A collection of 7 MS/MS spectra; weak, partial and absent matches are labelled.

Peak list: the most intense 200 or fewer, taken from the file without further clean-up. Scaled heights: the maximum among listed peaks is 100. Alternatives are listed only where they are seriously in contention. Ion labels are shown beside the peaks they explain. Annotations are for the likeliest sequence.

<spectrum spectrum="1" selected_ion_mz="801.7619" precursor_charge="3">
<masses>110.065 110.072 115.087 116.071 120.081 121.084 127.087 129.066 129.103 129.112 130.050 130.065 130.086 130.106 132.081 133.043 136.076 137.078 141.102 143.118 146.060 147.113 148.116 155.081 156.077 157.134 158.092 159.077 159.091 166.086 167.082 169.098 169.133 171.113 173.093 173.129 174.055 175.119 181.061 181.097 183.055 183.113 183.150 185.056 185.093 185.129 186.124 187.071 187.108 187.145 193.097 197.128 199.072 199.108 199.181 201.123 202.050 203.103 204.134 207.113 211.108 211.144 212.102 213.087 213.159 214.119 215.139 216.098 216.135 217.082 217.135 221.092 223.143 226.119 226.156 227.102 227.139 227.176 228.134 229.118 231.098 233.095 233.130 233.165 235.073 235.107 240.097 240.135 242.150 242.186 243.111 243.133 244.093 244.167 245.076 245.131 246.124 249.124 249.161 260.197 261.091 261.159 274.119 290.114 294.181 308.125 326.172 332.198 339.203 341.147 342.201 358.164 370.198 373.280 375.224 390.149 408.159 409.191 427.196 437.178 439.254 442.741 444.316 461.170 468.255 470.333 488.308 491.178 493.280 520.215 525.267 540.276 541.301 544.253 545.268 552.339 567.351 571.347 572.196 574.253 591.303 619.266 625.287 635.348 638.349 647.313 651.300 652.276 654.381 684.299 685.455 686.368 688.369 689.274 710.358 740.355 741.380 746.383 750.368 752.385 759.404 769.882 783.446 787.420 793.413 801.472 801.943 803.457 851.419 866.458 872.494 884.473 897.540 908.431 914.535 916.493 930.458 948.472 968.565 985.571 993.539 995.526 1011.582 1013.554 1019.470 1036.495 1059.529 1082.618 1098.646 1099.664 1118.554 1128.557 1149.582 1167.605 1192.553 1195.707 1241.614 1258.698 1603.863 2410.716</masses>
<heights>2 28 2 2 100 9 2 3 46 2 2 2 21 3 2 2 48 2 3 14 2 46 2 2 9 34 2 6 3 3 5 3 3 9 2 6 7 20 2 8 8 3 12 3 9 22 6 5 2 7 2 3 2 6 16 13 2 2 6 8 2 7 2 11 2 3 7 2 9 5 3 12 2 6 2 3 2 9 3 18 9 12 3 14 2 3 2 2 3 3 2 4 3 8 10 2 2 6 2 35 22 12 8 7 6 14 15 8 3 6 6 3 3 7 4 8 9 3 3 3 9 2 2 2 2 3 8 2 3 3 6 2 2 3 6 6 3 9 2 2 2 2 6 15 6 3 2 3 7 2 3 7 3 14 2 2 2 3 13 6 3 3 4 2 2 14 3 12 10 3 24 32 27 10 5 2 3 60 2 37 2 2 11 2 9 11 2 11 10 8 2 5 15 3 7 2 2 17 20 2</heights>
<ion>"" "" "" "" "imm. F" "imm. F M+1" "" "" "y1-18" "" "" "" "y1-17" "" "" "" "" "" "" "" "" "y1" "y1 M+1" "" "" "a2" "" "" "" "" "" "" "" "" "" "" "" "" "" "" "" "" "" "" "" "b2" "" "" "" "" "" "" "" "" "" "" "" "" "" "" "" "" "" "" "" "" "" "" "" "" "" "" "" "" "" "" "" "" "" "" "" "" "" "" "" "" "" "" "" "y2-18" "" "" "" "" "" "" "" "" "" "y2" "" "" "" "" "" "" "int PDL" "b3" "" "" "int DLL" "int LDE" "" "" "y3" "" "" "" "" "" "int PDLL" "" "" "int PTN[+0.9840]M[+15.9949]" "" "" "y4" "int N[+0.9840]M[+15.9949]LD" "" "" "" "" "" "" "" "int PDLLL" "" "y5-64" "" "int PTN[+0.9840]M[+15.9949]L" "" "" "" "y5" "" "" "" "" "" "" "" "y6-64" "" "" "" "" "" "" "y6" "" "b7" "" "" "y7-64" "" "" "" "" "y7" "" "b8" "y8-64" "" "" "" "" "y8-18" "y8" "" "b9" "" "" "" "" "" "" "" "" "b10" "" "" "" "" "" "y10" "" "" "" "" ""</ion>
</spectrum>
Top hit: ALFSKPDLLLLDEPTN[+0.9840]M[+15.9949]LDIK (confident)
Formula: C109H179N23O35S; Neutral mass: 2402.264 Da; Stretches of unproven order: A1-L2, S4-D7, D12-E13

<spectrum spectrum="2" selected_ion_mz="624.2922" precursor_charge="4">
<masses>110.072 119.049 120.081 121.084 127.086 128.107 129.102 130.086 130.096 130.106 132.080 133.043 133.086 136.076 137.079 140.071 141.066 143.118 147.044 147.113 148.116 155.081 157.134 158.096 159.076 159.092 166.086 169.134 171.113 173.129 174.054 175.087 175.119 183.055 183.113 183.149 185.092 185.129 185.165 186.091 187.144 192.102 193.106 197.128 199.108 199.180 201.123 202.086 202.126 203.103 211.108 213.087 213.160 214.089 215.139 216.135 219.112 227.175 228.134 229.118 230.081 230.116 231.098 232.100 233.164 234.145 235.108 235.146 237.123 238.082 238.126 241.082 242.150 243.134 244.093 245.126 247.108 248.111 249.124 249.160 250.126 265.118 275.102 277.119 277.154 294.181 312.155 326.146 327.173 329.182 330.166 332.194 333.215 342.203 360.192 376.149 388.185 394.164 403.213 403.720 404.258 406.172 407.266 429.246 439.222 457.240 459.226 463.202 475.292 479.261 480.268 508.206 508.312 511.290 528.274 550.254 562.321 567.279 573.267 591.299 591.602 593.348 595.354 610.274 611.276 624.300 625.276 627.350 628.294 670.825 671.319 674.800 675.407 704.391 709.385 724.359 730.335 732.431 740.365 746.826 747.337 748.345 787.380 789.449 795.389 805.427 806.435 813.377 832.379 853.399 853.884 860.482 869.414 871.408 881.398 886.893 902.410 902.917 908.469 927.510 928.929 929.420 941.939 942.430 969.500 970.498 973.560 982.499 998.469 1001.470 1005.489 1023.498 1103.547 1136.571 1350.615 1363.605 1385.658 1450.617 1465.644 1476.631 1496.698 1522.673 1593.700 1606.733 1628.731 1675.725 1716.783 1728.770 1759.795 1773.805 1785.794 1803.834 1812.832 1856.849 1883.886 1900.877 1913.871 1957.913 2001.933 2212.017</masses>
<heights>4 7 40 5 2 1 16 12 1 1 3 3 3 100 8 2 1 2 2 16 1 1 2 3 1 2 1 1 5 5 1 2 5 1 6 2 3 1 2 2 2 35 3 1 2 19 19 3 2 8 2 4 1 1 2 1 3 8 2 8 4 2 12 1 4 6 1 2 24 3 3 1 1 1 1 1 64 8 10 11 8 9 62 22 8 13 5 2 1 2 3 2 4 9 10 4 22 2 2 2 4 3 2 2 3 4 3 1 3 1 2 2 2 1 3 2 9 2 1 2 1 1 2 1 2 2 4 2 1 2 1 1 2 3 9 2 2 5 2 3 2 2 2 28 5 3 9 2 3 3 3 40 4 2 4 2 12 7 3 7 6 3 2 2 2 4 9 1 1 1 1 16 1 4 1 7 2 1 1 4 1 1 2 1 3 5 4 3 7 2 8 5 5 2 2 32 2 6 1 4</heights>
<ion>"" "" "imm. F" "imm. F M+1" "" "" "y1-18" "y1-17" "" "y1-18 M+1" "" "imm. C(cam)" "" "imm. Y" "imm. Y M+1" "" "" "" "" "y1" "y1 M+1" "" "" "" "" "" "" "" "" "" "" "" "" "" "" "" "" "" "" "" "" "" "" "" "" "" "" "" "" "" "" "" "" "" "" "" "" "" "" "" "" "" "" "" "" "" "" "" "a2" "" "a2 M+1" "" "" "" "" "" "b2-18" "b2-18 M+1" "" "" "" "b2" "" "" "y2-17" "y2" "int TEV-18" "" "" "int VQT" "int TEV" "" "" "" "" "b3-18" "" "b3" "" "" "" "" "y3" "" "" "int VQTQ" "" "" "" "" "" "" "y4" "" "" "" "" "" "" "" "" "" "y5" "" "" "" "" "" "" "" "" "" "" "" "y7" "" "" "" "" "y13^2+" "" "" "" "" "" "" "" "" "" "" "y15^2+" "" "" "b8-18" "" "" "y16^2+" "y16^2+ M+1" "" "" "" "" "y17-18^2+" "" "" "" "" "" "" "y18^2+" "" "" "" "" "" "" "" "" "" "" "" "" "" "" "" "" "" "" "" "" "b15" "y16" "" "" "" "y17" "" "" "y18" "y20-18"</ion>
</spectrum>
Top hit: YTEVTPPTLVQTQC[+57.0215]EGGSTLFK and a calcium ion in place of two protons (+37.947 Da), position not fixed by the fragments (possible)
Neutral mass: 2493.140 Da

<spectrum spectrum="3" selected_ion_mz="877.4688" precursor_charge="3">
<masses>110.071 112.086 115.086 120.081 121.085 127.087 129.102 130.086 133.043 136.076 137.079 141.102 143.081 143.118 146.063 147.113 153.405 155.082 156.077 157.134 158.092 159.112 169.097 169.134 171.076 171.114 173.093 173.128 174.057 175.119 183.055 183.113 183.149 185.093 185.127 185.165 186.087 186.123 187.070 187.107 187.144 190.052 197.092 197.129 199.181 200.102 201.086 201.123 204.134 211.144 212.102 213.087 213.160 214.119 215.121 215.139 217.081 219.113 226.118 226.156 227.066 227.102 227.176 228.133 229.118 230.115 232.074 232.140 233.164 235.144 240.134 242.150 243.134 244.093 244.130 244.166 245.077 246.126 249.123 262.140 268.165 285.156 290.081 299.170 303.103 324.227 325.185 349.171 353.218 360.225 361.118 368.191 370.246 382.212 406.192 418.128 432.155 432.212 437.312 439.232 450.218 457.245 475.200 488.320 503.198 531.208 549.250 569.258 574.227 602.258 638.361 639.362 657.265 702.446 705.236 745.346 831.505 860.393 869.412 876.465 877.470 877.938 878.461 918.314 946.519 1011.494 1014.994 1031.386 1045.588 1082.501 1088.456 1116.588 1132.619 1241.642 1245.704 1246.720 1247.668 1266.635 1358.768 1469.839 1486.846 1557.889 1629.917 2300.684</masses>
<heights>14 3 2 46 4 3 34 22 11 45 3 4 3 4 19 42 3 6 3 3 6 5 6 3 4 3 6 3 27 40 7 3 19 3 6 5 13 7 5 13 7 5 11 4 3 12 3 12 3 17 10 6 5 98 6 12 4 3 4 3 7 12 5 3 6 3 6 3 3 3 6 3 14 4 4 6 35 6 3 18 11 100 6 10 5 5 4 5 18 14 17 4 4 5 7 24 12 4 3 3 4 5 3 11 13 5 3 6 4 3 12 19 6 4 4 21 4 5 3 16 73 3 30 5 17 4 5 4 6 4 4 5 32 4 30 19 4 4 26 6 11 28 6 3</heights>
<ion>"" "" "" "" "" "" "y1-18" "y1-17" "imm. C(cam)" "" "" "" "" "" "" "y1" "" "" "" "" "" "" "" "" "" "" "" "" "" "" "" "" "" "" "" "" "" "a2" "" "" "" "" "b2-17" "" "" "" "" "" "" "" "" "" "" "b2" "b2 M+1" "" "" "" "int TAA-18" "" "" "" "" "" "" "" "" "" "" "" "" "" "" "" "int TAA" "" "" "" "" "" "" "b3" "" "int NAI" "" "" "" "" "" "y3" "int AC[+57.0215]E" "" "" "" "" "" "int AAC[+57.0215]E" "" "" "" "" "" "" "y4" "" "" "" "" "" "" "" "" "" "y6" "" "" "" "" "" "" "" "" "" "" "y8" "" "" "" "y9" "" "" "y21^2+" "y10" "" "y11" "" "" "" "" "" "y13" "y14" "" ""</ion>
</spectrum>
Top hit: VNAITAAC[+57.0215]EAAAQILSVDETIKNVK isolated at M+1 (confident)
Formula: C112H193N31O39S; Neutral mass: 2629.385 Da (M+1 peak); Stretches of unproven order: V1-N2, T5-A11, Q13-I14, D18-E19, T20-I21, N23-V24

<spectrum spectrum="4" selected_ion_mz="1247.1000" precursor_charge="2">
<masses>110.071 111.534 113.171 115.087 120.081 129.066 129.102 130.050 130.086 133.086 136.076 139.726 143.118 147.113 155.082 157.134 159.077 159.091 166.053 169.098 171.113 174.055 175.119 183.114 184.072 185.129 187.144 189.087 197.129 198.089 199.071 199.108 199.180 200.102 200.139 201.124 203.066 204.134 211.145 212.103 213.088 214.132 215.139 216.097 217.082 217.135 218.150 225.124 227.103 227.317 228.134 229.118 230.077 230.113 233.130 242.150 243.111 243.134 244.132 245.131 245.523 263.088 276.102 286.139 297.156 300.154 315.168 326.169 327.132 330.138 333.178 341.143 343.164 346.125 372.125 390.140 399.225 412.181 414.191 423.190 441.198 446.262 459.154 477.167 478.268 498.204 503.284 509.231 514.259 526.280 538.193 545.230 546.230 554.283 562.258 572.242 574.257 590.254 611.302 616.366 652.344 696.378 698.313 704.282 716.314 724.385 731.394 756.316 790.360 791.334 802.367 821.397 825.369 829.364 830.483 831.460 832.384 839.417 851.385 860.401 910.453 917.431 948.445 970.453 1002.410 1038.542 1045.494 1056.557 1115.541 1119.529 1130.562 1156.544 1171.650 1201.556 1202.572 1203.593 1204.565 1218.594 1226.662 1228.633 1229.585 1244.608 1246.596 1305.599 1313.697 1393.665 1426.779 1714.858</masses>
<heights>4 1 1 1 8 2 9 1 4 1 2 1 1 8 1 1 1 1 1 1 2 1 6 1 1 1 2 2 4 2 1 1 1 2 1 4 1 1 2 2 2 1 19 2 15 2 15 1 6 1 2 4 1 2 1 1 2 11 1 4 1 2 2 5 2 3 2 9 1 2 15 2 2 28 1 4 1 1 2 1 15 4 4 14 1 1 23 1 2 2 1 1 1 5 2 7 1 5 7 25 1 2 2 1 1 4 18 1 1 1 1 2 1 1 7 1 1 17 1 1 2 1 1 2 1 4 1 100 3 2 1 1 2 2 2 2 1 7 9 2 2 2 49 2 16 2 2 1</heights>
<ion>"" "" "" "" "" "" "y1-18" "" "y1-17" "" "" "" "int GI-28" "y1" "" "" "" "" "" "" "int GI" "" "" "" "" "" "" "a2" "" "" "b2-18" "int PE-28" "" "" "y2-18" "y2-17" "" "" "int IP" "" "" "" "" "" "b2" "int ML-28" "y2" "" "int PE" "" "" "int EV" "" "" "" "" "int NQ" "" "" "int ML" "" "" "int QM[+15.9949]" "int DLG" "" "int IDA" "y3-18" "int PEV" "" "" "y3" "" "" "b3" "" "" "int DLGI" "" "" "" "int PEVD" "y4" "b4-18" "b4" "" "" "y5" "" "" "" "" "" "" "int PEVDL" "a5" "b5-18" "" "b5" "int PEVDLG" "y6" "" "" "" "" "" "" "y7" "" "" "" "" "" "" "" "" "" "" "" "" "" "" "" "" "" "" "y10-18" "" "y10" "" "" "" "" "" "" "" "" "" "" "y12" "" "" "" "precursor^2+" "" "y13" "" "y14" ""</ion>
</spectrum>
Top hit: SEEMLSNQM[+15.9949]LSGIPEVDLGIDAK isolated at M+1 (confident)
Formula: C104H174N26O40S2; Neutral mass: 2492.185 Da (M+1 peak); Stretches of unproven order: S1-E2, S6-M9, G12-I13, P14-V16

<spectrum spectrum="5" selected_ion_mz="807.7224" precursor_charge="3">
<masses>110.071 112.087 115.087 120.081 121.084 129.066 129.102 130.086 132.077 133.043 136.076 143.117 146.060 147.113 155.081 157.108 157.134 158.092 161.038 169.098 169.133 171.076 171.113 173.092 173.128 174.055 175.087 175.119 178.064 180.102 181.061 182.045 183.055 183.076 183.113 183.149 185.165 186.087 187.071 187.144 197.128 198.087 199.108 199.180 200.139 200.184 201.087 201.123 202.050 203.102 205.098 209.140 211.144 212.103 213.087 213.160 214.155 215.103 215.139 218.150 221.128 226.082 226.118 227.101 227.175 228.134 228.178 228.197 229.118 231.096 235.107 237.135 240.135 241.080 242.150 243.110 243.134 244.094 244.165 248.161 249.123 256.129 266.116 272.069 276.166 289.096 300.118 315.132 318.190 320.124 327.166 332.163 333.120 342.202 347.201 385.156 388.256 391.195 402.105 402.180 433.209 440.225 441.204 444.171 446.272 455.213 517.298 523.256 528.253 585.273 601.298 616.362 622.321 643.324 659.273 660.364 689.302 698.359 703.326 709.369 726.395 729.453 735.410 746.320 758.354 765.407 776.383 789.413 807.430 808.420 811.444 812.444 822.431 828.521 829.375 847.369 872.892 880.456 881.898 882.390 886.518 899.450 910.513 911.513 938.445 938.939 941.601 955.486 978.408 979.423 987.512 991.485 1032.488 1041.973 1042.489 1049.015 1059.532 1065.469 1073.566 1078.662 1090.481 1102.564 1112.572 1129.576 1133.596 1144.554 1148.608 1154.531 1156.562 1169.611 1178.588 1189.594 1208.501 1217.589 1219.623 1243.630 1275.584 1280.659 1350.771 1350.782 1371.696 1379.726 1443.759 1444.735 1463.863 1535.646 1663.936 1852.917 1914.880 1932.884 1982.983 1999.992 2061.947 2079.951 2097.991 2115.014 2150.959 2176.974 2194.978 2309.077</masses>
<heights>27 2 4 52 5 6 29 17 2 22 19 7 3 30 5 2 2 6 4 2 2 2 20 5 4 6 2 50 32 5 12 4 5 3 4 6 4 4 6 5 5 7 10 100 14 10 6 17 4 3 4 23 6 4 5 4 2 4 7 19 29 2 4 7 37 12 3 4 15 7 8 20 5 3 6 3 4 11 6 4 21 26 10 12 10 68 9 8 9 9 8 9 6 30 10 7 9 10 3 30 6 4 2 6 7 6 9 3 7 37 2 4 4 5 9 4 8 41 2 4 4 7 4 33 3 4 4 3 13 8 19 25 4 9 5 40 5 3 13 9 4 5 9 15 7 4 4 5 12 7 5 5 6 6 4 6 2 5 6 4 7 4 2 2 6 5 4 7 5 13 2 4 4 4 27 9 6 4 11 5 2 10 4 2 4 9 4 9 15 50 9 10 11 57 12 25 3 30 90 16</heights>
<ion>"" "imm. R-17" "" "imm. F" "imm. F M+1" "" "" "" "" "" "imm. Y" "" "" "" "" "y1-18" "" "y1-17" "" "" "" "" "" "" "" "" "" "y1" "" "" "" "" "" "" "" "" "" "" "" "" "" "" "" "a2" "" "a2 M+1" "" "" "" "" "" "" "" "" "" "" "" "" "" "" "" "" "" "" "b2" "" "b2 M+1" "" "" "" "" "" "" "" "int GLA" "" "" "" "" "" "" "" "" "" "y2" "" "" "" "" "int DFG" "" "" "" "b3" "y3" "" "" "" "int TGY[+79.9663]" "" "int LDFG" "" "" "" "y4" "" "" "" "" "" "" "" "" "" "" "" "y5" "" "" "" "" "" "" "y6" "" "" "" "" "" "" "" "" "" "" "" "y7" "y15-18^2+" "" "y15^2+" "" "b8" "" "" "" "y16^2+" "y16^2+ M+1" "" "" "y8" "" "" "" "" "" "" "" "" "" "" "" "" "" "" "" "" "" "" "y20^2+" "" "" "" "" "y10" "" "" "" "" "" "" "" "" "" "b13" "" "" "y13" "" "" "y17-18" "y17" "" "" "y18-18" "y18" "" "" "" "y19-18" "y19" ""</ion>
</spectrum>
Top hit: ILDFGLARPTETEMTGY[+79.9663]VATR (confident)
Formula: C103H166N27O36PS; Neutral mass: 2420.145 Da; Stretches of unproven order: A7-R8, P9-E11, T12-E13

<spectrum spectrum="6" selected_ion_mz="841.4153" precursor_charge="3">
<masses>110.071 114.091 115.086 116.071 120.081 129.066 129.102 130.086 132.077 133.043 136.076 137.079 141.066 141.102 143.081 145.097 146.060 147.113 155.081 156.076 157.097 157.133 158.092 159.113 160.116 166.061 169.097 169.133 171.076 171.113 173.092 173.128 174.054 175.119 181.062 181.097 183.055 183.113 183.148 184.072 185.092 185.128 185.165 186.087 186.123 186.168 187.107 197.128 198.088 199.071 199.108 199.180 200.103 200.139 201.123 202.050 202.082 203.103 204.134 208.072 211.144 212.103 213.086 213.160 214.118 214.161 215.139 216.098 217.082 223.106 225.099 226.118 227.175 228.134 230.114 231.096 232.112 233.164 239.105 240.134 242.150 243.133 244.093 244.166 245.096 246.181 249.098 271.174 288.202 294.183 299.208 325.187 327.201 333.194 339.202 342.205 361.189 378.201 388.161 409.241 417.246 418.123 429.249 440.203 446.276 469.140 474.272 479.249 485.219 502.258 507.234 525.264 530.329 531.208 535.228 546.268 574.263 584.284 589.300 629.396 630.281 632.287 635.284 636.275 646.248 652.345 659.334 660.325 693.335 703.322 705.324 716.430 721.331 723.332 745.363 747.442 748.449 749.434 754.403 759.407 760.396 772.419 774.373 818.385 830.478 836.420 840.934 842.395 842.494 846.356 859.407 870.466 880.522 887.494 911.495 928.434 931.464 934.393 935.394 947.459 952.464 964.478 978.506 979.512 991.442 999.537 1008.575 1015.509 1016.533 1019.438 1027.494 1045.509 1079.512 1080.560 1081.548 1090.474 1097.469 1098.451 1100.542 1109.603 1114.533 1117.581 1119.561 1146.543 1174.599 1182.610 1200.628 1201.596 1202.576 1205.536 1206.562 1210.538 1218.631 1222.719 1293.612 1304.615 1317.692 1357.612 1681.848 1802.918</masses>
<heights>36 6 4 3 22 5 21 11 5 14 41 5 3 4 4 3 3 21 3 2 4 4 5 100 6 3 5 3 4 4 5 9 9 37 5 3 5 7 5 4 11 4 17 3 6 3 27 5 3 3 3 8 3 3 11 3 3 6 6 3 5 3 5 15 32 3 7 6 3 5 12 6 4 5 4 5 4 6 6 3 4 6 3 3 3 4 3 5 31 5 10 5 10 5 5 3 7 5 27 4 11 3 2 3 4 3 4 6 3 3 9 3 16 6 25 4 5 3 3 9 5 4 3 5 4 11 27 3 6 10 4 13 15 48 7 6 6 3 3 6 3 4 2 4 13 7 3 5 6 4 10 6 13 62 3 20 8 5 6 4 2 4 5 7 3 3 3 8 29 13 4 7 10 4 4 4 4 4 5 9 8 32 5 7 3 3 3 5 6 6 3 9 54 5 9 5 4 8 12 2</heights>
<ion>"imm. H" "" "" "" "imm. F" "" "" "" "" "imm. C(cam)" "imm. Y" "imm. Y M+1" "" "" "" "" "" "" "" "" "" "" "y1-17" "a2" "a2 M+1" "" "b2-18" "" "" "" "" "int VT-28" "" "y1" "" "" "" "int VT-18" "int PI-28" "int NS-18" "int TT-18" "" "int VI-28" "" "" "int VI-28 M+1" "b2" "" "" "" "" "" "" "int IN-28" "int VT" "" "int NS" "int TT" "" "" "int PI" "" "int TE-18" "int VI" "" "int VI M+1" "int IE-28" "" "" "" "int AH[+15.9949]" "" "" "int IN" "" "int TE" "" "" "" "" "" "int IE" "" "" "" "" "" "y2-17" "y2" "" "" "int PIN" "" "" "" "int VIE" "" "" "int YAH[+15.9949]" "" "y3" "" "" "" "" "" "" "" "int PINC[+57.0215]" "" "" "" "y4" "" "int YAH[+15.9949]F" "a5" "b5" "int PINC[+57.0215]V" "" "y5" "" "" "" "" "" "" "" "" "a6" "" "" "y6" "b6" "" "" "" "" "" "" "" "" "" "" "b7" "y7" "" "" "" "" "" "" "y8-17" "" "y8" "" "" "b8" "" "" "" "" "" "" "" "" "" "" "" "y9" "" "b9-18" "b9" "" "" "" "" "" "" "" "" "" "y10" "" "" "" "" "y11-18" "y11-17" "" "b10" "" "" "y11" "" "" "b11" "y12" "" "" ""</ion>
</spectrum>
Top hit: SVYAH[+15.9949]FPINC[+57.0215]VTTEGNSVIEIR (likely)
Neutral mass: 2521.224 Da

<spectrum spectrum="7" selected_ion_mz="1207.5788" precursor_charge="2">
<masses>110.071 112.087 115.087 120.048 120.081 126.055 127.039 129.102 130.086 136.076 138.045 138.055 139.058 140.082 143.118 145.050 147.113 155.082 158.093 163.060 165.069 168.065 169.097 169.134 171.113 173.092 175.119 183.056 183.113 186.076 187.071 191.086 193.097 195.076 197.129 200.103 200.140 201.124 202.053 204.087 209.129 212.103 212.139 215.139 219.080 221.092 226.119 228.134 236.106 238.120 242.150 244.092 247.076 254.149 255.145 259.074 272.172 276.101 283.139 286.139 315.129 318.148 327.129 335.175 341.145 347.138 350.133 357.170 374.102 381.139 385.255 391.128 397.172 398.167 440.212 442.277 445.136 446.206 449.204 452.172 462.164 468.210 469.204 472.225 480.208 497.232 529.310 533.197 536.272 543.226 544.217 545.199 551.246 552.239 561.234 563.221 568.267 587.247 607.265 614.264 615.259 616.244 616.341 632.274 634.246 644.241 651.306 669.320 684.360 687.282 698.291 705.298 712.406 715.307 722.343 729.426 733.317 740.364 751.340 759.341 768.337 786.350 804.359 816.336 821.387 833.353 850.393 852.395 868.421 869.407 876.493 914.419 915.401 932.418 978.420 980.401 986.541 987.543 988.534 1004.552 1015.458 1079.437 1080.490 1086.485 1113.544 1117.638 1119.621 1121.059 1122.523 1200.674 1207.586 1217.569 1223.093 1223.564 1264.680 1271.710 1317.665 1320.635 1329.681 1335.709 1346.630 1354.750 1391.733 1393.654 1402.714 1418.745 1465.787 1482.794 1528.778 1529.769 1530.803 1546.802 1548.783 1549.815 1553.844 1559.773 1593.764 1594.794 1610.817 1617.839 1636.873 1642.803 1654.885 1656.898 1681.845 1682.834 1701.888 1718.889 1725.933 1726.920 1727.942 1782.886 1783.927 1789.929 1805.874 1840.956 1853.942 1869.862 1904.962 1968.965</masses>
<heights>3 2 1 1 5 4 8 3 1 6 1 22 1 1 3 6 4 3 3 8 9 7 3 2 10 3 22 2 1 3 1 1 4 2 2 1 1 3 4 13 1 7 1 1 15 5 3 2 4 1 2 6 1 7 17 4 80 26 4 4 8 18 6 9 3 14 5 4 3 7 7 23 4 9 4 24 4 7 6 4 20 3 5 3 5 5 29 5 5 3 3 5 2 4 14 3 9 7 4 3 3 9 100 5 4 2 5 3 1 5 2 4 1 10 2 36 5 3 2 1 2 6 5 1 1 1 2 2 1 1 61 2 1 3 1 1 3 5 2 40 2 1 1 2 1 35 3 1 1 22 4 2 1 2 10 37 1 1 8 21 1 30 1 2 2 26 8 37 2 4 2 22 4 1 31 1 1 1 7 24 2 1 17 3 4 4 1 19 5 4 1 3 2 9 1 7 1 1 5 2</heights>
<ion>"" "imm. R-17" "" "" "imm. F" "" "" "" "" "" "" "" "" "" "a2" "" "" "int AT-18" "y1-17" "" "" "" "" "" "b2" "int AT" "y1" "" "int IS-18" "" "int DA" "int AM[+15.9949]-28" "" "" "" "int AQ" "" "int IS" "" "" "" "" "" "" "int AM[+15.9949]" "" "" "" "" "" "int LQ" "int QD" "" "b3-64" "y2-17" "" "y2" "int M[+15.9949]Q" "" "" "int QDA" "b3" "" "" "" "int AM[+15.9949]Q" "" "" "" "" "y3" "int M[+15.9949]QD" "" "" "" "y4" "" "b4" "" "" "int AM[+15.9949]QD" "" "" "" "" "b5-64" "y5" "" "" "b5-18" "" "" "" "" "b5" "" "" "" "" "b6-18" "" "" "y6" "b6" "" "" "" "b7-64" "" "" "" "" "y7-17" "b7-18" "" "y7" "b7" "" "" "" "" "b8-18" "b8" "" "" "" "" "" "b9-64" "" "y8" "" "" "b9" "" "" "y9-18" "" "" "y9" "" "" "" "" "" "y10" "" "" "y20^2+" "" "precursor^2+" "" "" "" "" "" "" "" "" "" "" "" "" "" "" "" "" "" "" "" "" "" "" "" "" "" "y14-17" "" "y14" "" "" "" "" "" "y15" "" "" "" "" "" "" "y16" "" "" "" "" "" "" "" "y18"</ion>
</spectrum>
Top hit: VAM[+15.9949]QDATAQM[+31.9898]AMLQFISSGLPR (possible); or VAM[+15.9949]QDATAQMAM[+31.9898]LQFISSGLPR (unlikely)
The doubt is over which residue is modified.
Neutral mass: 2413.143 Da

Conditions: Organisms in this study: Spodoptera frugiperda and Trichoplusia ni. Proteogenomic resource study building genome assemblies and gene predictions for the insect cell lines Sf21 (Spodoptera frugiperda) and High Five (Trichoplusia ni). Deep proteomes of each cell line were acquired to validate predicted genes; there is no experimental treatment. The digest was prepared with trypsin. Processing: isotope clusters collapsed and converted to charge 1; other peaks left as measured.